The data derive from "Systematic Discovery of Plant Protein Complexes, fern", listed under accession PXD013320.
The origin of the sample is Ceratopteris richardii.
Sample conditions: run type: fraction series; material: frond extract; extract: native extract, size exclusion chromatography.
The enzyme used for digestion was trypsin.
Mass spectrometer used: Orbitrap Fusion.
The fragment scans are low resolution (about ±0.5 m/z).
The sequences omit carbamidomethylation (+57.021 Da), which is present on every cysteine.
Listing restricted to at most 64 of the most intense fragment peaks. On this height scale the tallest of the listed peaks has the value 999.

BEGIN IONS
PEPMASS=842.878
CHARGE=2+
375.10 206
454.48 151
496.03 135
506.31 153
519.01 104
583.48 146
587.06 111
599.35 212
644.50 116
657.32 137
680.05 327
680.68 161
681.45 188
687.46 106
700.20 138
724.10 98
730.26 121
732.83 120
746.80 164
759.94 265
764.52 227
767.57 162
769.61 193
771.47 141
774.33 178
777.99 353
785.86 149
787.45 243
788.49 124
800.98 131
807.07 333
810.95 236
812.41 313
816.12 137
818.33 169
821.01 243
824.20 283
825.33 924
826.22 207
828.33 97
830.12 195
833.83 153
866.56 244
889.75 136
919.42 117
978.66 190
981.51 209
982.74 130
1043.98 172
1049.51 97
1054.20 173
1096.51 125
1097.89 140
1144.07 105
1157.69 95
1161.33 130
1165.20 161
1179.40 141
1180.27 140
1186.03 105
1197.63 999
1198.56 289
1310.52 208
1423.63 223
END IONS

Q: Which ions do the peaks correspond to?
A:
- 506.31: y4
- 680.05: y6 +SS
- 866.56: y7 +W
- 981.51: y8 +D
- 1096.51: y9 +D
- 1197.63: y10 +T
- 599.35: y10^2
- 1179.40: b11
- 1423.63: b13 +MI
- 375.10: b4 or y3
- 1310.52: y11 or b12
- 833.83: precursor-18^2
- 1198.56: y10 13C

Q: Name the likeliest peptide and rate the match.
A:
1) TTGDITDDWSSMISR, 99%

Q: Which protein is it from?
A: Alpha-galactosidase (KP509_37G042900, A0A8T2Q8D9), residues 211 to 225.